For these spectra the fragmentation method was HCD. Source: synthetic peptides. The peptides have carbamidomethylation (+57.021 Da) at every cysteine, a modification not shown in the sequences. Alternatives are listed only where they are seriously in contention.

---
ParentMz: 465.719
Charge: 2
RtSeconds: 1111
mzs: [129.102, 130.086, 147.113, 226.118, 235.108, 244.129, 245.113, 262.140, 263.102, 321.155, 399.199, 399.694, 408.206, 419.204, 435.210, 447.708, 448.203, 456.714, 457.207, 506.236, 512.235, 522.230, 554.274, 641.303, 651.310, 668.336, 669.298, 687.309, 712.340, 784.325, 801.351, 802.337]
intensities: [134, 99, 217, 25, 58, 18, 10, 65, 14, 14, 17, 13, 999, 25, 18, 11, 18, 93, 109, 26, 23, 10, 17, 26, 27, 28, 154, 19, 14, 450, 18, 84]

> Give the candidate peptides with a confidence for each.
DFRSYDK
Confidence: 0.99

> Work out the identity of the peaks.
{"y1-H2O": 129.102, "y1-NH3": 130.086, "y1": 147.113, "a2": 235.108, "y2-H2O": 244.129, "y2-NH3": 245.113, "y2": 262.140, "b2": 263.102, "y6-H2O²⁺": 399.199, "y6-NH3²⁺": 399.694, "y6²⁺": 408.206, "b3": 419.204, "p-H2O²⁺": 456.714, "p-NH3²⁺": 457.207, "b4": 506.236, "y4": 512.235, "int. RSYD": 522.230, "int. FRSY": 554.274, "a5": 641.303, "y5-NH3": 651.310, "y5": 668.336, "b5": 669.298, "b6": 784.325}